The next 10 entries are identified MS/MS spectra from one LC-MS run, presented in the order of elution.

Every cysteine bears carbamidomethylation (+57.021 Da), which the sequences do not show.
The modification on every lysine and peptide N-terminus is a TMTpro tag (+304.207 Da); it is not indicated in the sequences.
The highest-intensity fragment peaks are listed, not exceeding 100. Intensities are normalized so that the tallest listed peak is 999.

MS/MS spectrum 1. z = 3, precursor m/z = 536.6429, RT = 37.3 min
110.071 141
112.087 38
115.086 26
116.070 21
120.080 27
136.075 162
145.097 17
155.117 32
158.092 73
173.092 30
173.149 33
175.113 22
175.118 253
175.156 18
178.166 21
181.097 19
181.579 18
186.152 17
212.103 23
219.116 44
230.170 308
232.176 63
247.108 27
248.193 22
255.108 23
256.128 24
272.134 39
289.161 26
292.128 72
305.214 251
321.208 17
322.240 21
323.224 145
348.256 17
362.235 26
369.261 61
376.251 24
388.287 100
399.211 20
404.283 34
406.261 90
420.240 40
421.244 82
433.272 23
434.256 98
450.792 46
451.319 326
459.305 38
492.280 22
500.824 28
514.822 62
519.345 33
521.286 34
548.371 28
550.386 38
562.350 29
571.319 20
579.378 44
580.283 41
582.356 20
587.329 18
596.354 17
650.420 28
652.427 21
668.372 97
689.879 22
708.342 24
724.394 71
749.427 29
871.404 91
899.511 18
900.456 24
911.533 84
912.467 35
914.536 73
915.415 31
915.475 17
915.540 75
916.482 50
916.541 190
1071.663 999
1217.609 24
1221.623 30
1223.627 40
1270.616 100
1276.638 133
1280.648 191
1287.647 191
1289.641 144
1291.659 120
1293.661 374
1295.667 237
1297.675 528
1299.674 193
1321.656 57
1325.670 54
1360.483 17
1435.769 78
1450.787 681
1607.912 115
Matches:
#1 KYQYQNR - 90%
Mods: only the fixed ones | Intensity explained: 15% | Backbone bonds with an ion: 6 of 6 | Protein's organism: Mus musculus | Order taken from the database: none
Assigned peaks: 112.087: Imm-R-NH3, 136.075: Imm-Y, 158.092: y1-NH3, 175.118: y1, 272.134: y2-NH3, 289.161: y2, 305.214: intact tag, 369.261: b1++, 399.211: y3-H2O, 450.792: b2++, 514.822: b3++, 580.283: y4, 596.354: b4++, 708.342: y5, 871.404: y6, 1607.912: p

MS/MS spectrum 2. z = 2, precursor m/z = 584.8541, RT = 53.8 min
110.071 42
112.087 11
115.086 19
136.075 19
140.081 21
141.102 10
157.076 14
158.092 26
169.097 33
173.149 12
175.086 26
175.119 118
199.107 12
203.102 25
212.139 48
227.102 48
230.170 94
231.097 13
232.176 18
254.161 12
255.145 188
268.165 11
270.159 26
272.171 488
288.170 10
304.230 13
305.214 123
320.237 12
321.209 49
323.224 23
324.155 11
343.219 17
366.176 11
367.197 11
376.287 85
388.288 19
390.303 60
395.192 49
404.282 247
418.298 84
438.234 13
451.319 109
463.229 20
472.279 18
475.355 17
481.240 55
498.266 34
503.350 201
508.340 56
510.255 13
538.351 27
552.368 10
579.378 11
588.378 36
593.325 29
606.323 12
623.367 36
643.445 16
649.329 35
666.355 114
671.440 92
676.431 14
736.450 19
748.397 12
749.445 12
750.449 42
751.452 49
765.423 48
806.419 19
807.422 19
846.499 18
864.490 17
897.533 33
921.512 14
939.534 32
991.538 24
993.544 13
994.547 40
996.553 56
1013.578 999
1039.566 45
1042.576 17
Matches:
#1 VVPAPEPR - 99%
Mods: only the fixed ones | Intensity explained: 44% | Backbone bonds with an ion: 5 of 7 | Protein's organism: Mus musculus | Order taken from the database: P3-A4, P5-E6
Assigned peaks: 112.087: Imm-R-NH3, 158.092: y1-NH3, 175.119: y1, 254.161: y2-H2O, 255.145: y2-NH3, 268.165: int VPA, 272.171: y2, 305.214: intact tag, 324.155: int PEP, 376.287: a1, 395.192: int PAPE, 404.282: b1, 475.355: a2, 481.240: y4-NH3, 498.266: y4, 503.350: b2, 643.445: a4, 649.329: y6-NH3, 666.355: y6, 671.440: b4, 748.397: y7-NH3, 765.423: y7, 897.533: b6

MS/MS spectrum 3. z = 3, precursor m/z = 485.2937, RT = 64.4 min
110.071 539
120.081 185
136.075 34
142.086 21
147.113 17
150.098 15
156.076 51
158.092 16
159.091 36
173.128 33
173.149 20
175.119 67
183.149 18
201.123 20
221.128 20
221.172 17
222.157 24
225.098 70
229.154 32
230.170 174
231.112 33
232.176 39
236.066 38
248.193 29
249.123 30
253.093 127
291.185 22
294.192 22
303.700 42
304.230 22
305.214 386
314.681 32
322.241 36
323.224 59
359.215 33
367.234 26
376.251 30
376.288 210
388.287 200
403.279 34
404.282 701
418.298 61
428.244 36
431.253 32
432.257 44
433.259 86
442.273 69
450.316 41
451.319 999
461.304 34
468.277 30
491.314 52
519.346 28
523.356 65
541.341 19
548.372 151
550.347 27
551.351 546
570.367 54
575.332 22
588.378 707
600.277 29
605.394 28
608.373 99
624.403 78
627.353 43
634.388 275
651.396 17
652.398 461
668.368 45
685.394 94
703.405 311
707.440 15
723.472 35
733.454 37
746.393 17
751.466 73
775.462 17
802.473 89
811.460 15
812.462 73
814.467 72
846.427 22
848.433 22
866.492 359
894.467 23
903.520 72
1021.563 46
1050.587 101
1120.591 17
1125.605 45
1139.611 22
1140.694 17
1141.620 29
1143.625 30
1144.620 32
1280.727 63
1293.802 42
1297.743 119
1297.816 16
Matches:
#1 VFTVDHK - 99%
Mods: only the fixed ones | Intensity explained: 69% | Backbone bonds with an ion: 6 of 6 | Protein's organism: Bos taurus | Order taken from the database: none
Assigned peaks: 110.071: Imm-H, 120.081: Imm-F, 173.128: int TV-CO, 201.123: int TV, 221.128: int FT-CO, 225.098: int DH-CO, 231.112: int FT-H2O, 249.123: int FT, 253.093: int DH, 305.214: intact tag, 376.288: a1, 404.282: b1, 451.319: y1, 523.356: a2, 551.351: b2, 570.367: y2-H2O, 588.378: y2, 624.403: a3, 634.388: b3-H2O, 652.398: b3, 685.394: y3-H2O, 703.405: y3, 723.472: a4, 733.454: b4-H2O, 751.466: b4, 802.473: y4, 866.492: b5, 903.520: y5, 1050.587: y6

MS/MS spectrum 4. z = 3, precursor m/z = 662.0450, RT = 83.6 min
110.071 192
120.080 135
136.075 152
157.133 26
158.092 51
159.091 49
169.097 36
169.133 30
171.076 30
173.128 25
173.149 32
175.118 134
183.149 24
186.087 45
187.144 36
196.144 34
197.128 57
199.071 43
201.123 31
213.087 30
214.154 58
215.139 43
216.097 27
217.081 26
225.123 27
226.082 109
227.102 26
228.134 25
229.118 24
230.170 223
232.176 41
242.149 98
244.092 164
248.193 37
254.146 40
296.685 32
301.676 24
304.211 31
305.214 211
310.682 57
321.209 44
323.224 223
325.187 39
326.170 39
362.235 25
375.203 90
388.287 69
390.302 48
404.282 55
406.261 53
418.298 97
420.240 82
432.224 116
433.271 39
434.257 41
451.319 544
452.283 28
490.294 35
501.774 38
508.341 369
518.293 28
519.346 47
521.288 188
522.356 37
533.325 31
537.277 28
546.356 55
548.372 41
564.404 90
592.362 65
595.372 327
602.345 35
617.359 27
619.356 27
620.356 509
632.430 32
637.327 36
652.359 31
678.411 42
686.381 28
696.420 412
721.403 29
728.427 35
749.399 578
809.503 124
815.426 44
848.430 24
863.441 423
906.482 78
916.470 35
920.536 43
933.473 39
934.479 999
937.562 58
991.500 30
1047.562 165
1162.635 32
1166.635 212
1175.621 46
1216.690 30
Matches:
#1 DTVENAIQITSGK - 99%
Mods: only the fixed ones | Intensity explained: 63% | Backbone bonds with an ion: 12 of 12 | Protein's organism: Mus musculus | Order taken from the database: none
Assigned peaks: 158.092: int NA-CO, 173.128: int TV-CO, 186.087: int NA, 187.144: int IT-CO, 197.128: int IT-H2O, 201.123: int TV, 214.154: int IQ-CO, 215.139: int IT, 216.097: int EN-CO, 226.082: int EN-H2O, 229.118: int VE, 242.149: int IQ, 244.092: int EN, 305.214: intact tag, 420.240: b1, 451.319: y1, 508.341: y2, 521.288: b2, 592.362: a3, 595.372: y3, 602.345: b3-H2O, 620.356: b3, 678.411: y4-H2O, 696.420: y4, 721.403: a4, 749.399: b4, 809.503: y5, 863.441: b5, 906.482: a6, 916.470: b6-H2O, 920.536: y6-NH3, 934.479: b6, 937.562: y6, 1047.562: b7, 1175.621: b8

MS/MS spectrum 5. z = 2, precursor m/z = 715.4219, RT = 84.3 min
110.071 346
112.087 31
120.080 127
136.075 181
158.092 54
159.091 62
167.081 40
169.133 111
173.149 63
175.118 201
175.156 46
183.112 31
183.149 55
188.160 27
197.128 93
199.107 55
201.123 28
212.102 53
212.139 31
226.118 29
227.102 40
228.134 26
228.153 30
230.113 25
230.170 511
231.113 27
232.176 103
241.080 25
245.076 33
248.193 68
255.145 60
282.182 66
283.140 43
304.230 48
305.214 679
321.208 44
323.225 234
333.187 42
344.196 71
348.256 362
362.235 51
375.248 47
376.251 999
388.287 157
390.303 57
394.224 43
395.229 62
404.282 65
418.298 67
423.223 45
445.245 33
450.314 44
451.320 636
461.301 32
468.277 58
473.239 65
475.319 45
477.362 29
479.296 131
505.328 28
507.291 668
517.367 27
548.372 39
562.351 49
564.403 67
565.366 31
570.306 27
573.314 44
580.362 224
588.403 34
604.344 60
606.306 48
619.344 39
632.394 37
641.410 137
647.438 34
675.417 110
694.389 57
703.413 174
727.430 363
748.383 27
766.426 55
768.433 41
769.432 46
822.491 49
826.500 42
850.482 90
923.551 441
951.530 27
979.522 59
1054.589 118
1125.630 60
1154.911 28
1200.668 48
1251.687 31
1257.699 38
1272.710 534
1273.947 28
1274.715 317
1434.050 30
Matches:
#1 AMPVFEK - 99%
Mods: only the fixed ones | Intensity explained: 51% | Backbone bonds with an ion: 6 of 6 | Protein's organism: Mus musculus | Order taken from the database: none
Assigned peaks: 120.080: Imm-F, 169.133: int PV-CO, 197.128: int PV, 305.214: intact tag, 344.196: int PVF, 348.256: a1, 376.251: b1, 451.320: y1, 473.239: int PVFE, 479.296: a2, 507.291: b2, 562.351: y2-H2O, 580.362: y2, 604.344: b3, 675.417: a4, 703.413: b4, 727.430: y3, 822.491: a5, 826.500: y4, 850.482: b5, 923.551: y5, 951.530: a6, 979.522: b6, 1054.589: y6

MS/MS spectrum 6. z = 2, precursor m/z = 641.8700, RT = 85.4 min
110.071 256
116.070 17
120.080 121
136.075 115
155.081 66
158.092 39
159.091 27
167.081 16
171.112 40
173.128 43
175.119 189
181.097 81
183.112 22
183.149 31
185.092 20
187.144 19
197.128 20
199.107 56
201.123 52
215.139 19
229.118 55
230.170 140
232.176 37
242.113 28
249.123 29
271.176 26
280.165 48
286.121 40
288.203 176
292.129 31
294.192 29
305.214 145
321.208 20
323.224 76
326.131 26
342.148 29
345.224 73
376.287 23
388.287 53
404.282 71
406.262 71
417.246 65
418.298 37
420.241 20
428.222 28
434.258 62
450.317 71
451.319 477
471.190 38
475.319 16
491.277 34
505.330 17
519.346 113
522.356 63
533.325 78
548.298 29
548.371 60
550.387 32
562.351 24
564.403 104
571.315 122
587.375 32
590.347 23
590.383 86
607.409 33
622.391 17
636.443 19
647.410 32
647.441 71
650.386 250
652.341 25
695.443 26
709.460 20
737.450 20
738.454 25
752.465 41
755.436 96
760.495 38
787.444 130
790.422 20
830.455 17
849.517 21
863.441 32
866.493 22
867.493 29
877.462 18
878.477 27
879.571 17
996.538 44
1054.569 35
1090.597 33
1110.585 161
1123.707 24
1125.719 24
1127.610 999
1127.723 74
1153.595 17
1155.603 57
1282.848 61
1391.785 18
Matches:
#1 TLAFEELR - 90%
Mods: only the fixed ones | Intensity explained: 16% | Backbone bonds with an ion: 7 of 7 | Protein's organism: Mus musculus | Order taken from the database: none
Assigned peaks: 120.080: Imm-F, 158.092: y1-NH3, 175.119: y1, 271.176: y2-NH3, 288.203: y2, 305.214: intact tag, 406.262: b1, 417.246: y3, 519.346: b2, 590.383: b3, 709.460: a4, 737.450: b4, 866.493: b5

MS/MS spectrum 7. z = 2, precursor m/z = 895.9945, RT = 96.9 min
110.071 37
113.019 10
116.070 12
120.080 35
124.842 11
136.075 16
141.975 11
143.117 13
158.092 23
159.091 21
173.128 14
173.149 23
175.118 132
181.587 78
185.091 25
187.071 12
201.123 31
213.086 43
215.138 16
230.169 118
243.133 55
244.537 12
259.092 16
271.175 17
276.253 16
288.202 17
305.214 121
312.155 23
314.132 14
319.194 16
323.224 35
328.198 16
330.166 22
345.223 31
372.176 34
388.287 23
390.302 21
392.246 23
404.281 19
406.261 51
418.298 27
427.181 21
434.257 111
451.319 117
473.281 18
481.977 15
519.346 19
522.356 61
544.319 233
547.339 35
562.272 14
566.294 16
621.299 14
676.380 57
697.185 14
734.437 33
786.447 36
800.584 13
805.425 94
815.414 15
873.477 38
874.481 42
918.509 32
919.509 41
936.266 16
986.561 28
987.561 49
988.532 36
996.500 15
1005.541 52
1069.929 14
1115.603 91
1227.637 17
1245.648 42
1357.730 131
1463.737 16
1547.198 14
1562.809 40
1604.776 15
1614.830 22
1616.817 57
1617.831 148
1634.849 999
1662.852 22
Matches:
#1 ELEELSLEAQGIR - 99%
Mods: only the fixed ones | Intensity explained: 36% | Backbone bonds with an ion: 11 of 12 | Protein's organism: Mus musculus | Order taken from the database: L7-E8
Assigned peaks: 158.092: y1-NH3, 175.118: y1, 271.175: y2-NH3, 288.202: y2, 305.214: intact tag, 312.155: int ELS-H2O, 328.198: y3-NH3, 330.166: int ELS, 345.223: y3, 372.176: int LEE, 406.261: a1, 434.257: b1, 473.281: y4, 519.346: a2, 544.319: y5, 547.339: b2, 676.380: b3, 786.447: y7, 805.425: b4, 873.477: y8, 874.481: y8 13C, 918.509: b5, 986.561: y9, 1005.541: b6, 1115.603: y10, 1357.730: y12

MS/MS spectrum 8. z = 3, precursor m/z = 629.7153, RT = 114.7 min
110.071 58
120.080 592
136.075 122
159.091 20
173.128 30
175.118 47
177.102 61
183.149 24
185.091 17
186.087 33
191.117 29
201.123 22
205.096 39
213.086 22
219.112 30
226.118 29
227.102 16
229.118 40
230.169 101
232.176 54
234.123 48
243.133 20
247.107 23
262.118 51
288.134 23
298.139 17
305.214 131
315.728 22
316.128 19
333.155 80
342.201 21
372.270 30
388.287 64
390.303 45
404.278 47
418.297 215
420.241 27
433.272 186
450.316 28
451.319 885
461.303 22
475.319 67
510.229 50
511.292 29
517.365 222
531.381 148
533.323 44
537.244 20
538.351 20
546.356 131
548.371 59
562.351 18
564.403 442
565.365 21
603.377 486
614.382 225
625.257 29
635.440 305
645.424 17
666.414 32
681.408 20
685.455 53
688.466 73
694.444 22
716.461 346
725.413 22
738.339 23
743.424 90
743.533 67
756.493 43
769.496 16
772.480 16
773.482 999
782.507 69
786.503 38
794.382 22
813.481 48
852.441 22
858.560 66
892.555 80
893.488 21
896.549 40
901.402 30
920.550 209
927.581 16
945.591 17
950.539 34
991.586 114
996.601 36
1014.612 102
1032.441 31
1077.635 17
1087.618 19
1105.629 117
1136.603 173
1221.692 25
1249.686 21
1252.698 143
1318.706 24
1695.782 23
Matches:
#1 QLGLGFANFALK - 99%
Mods: only the fixed ones | Intensity explained: 63% | Backbone bonds with an ion: 11 of 11 | Protein's organism: Mus musculus | Order taken from the database: none
Assigned peaks: 120.080: Imm-F, 177.102: int GF-CO, 186.087: int AN, 191.117: int FA-CO, 205.096: int GF, 219.112: int FA, 234.123: int NF-CO, 262.118: int NF, 305.214: intact tag, 333.155: int FAN, 433.272: b1, 451.319: y1, 546.356: b2, 564.403: y2, 603.377: b3, 635.440: y3, 688.466: a4, 716.461: b4, 773.482: b5, 782.507: y4, 892.555: a6, 896.549: y5, 920.550: b6, 991.586: b7, 1077.635: a8, 1087.618: b8-H2O, 1105.629: b8, 1252.698: b9

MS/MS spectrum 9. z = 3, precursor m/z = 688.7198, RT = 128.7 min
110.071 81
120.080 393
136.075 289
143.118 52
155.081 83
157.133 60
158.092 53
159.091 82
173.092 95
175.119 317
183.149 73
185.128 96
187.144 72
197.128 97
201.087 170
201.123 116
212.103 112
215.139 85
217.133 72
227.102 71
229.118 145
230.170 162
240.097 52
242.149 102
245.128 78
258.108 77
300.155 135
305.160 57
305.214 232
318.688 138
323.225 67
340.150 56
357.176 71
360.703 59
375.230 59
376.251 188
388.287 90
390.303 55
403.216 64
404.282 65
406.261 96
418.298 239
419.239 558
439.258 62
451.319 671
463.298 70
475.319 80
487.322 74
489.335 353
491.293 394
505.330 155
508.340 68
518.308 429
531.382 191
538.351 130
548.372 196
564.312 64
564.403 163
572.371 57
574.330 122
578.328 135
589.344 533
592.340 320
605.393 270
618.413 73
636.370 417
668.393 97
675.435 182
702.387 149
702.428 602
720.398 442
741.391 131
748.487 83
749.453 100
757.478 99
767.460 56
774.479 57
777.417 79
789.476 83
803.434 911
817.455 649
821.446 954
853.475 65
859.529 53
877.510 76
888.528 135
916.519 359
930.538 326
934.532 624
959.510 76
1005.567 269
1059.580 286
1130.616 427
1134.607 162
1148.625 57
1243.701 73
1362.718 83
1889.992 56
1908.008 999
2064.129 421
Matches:
#1 WTQTLAELDLAVPFR - 99%
Mods: only the fixed ones | Intensity explained: 59% | Backbone bonds with an ion: 13 of 14 | Protein's organism: Mus musculus | Order taken from the database: P13-F14
Assigned peaks: 120.080: Imm-F, 157.133: int LA-CO, 158.092: y1-NH3, 159.091: Imm-W, 173.092: int AE-CO, 175.119: y1, 185.128: int LA, 187.144: int TL-CO, 197.128: int VP, 201.087: int AE, 201.123: int LD-CO, 215.139: int TL, 217.133: int PF-CO, 229.118: int LD, 245.128: int PF, 300.155: int DLA, 305.160: y2-NH3, 305.214: intact tag, 419.239: y3, 463.298: a1, 491.293: b1, 518.308: y4, 574.330: b2-H2O, 589.344: y5, 592.340: b2, 702.387: b3-H2O, 702.428: y6, 720.398: b3, 803.434: b4-H2O, 817.455: y7, 821.446: b4, 916.519: b5-H2O, 930.538: y8, 934.532: b5, 1005.567: b6, 1059.580: y9, 1130.616: y10, 1134.607: b7, 1243.701: y11, 1362.718: b9, 2064.129: p

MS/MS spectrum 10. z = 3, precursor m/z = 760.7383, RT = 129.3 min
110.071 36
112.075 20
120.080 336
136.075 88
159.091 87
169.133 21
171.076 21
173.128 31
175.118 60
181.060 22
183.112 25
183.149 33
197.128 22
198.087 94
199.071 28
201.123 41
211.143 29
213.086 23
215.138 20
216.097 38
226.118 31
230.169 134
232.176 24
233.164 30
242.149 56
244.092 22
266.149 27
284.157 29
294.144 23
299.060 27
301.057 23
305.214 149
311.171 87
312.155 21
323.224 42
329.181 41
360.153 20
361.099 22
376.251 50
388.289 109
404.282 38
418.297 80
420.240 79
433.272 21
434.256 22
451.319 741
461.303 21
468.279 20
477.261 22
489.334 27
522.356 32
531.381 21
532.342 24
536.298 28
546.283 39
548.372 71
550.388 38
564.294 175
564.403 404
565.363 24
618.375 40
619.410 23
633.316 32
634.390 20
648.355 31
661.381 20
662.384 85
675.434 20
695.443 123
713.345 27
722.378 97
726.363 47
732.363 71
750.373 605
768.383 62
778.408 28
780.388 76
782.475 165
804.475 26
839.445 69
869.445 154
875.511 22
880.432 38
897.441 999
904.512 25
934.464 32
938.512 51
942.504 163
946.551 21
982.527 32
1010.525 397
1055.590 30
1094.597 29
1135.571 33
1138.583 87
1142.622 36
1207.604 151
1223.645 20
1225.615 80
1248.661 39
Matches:
#1 DGSWFIQSLCSMLK - 99%
Mods: only the fixed ones | Intensity explained: 70% | Backbone bonds with an ion: 13 of 13 | Protein's organism: Mus musculus | Order taken from the database: none
Assigned peaks: 120.080: Imm-F, 159.091: Imm-W, 173.128: int SL-CO, 183.112: int SL-H2O, 198.087: int QS-H2O, 201.123: int SL, 216.097: int QS, 242.149: int IQ, 305.214: intact tag, 311.171: int IQS-H2O, 329.181: int IQS, 420.240: b1, 451.319: y1, 477.261: b2, 536.298: a3, 546.283: b3-H2O, 564.294: b3, 564.403: y2, 695.443: y3, 722.378: a4, 732.363: b4-H2O, 750.373: b4, 782.475: y4, 869.445: a5, 897.441: b5, 942.504: y5, 982.527: a6, 1010.525: b6, 1055.590: y6, 1138.583: b7, 1142.622: y7, 1207.604: b8-H2O, 1225.615: b8

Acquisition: Species of origin: Mus musculus. Experimental condition: material: chondrocytes; extract: total protein (unenriched); fraction: 02. The digesting enzyme was trypsin. The spectra were recorded on Orbitrap Fusion Lumos.